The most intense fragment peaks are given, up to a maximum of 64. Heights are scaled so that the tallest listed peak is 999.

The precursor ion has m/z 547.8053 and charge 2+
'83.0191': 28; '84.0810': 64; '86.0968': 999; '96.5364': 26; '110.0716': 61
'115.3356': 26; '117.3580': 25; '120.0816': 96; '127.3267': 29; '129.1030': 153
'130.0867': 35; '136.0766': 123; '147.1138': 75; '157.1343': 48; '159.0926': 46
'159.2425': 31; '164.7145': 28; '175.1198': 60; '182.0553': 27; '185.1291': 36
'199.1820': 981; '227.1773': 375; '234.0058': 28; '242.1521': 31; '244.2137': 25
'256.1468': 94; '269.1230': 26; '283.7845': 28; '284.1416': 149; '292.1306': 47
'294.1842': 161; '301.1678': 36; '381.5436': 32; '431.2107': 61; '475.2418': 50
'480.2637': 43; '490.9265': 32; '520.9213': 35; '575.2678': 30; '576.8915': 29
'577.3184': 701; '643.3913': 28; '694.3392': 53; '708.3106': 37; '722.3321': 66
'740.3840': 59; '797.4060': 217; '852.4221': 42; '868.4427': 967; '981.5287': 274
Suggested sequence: ILAGYPWFK
How sure: very high, 99%
Also possible: none found
PTMs: none | Molecular formula: C57H79N11O11 | Theoretical neutral mass: 1093.5961 Da | Mass error: -0.0 ppm | Intensity explained: 86% | Cleavages seen: 8 of 8 | Residues the ladder does not order: none
Peak identities: y1 = 147.1138 | y2 = 294.1842 | y3 = 480.2637 | y4 = 577.3184 | y5 = 740.3840 | y6 = 797.4060 | y7 = 868.4427 | y8 = 981.5287 | b2 = 227.1773 | y1-H2O = 129.1030 | y1-NH3 = 130.0867 | a2 = 199.1820 | int. LA-CO = 157.1343 | int. LA = 185.1291 | int. LAG = 242.1521 | int. PW-CO = 256.1468 | int. PW = 284.1416 | int. AGY = 292.1306 | int. PWF = 431.2107 | imm. K-NH3 = 84.0810 | imm. L/I = 86.0968 | imm. F = 120.0816 | imm. Y = 136.0766 | imm. W = 159.0926

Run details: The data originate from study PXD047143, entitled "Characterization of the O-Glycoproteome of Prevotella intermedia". The material is from Prevotella intermedia ATCC 25611 = DSM 20706. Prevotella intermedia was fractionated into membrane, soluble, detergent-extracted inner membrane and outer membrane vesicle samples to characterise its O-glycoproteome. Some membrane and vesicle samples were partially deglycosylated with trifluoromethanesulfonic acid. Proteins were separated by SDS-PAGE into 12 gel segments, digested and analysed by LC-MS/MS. The proteins had been digested by trypsin. Instrument = Orbitrap Fusion Lumos.